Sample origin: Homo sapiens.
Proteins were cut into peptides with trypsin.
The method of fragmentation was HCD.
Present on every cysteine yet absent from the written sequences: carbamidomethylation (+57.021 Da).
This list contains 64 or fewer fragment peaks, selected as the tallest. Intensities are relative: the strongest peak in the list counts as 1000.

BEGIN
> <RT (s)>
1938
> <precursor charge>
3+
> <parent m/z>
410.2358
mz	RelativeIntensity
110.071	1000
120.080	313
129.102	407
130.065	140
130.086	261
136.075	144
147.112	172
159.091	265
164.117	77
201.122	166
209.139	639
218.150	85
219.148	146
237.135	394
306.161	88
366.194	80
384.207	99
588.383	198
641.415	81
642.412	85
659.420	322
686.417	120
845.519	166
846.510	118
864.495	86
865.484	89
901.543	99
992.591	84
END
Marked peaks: 147.112 -> y(1) +K, 218.150 -> y(2) +A, 588.383 -> y(5) +TRL, 659.420 -> y(6) +A, 237.135 -> b(2) +HV, 384.207 -> b(3) +F, 129.102 -> y(1)-18, 130.086 -> y(1)-17, 201.122 -> y(2)-17, 641.415 -> y(6)-18, 366.194 -> b(3)-18, 209.139 -> a(2), 110.071 -> Imm-H, 120.080 -> Imm-F, 159.091 -> Imm-W
Best match: HVFWATRLAK
How sure: 0.99
Alternatives: none
Modifications: none | Calculated monoisotopic mass: 1227.6877 Da | Matched intensity: 76% | Backbone bonds with an ion: 6 of 9 | Organism: Homo sapiens | Residues the ladder does not order: H1-V2, T6-L8